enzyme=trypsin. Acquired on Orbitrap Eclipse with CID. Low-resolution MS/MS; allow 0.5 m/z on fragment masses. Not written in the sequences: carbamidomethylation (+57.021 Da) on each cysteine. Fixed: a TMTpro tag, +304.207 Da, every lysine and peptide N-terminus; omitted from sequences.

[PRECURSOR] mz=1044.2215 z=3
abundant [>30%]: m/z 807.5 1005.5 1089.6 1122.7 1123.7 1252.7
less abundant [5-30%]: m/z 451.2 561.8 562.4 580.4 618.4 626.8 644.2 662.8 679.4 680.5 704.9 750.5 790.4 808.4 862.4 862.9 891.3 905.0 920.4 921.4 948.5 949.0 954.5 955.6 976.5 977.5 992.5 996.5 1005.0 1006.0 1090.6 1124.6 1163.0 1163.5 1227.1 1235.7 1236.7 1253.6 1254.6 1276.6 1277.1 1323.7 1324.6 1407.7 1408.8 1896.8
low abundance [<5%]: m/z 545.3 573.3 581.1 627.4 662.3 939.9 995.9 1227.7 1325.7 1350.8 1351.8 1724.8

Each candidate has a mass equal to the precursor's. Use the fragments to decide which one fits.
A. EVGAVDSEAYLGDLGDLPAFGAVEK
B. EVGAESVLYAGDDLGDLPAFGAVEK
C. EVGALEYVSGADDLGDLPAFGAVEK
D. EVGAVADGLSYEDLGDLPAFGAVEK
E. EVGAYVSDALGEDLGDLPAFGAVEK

It's B: EVGAESVLYAGDDLGDLPAFGAVEK.

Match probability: 0.99
Assignments:
451.2,y1
545.3,b8++
561.8,y8++
562.4,a3 or y2-H2O
573.3,b3-NH3
580.4,y2
618.4,y9++
626.8,b9++
679.4,y3
680.5,y3 iso1
750.5,y4
790.4,b5
807.5,y5
808.4,y5 iso1
862.4,b14++
905.0,y15++
949.0,b16++
954.5,y6
976.5,b7
977.5,b7 iso1
995.9,b17-H2O++
1005.0,b17++
1089.6,b8
1090.6,b8 iso1
1122.7,y8
1123.7,y8 iso1
1235.7,y9
1236.7,y9 iso1
1252.7,b9
1253.6,b9 iso1
1276.6,b23++
1323.7,b10
1324.6,b10 iso1
1350.8,y10
1351.8,y10 iso1
1407.7,y11
1408.8,y11 iso1